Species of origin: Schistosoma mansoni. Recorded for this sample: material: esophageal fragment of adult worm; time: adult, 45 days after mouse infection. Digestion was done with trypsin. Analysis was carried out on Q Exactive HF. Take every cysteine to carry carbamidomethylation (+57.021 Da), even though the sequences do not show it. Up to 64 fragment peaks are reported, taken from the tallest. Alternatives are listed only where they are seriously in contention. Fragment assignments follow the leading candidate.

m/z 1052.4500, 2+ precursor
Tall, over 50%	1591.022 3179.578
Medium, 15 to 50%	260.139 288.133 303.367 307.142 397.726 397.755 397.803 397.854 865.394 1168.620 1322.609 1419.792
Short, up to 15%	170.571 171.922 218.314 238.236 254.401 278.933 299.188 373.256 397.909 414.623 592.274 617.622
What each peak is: {"307.142": "y2 +CK", "592.274": "y5 +EGV", "865.394": "y7 +CL", "1322.609": "y11", "288.133": "b2 +TW", "260.139": "a2"}
Hits: {"TWSDYETVEQCLEGVCK": "high, 90%"}
Mods: only the fixed ones
Molecular formula: C89H134N22O33S2
Error: -3.4 ppm
Intensity explained: 24%
Cleavages seen: 5 of 16
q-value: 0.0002
Source protein: Enhancer of rudimentary homolog (G4VJD9)
Order not shown by the fragments: T1-W2, S3-E6, T7-Q10, C11-L12, E13-V15, C16-K17